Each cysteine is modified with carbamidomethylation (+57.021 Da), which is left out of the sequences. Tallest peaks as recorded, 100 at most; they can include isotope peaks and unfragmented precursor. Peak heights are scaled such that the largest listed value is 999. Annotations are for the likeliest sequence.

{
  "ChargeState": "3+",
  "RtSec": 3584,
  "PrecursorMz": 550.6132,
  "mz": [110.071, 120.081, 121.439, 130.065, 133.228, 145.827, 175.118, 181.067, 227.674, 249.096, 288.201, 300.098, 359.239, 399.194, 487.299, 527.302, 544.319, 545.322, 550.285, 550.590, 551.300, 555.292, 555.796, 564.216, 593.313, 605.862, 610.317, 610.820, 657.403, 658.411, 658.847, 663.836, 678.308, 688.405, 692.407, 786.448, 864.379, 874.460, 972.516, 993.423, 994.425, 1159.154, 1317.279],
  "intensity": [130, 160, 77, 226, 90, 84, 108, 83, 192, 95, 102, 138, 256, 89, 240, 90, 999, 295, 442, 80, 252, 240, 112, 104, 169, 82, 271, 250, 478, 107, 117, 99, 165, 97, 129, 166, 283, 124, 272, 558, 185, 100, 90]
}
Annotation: y1 +R 175.118 | y2 +L 288.201 | y3 +A 359.239 | y4 +Q 487.299 | y5 +G 544.319 | y6 +L 657.403 | y7 +E 786.448 | y8 +W 972.516 | y9++ +H 555.292 | b3 +[Glu->pyro-Glu]-EGM 300.098 | b6 +LQH 678.308 | b7 +W 864.379 | b8 +E 993.423 | y5-NH3 527.302 | y10-H2O++ 610.317 | immonium H 110.071 | y5 isotope 545.322 | y9++ isotope 555.796 | y10-H2O++ isotope 610.820 | y6 isotope 658.411 | b8 isotope 994.425
First choice: [Glu->pyro-Glu]-EGMLQHWELGQALR
Estimated confidence: 0.35
Lower-ranked matches: something unlisted 0.65
Observed mass: 1648.818 Da

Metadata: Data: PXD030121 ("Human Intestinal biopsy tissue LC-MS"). Sample origin: Homo sapiens. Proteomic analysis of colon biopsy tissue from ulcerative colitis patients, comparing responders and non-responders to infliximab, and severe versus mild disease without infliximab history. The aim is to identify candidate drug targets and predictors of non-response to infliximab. Experimental condition: material: colon biopsy tissue; clinical group: severe ulcerative colitis; treatment: none (no infliximab history). Enzymatic digestion was performed using trypsin. Data were collected with HCD fragmentation on Orbitrap Exploris 480.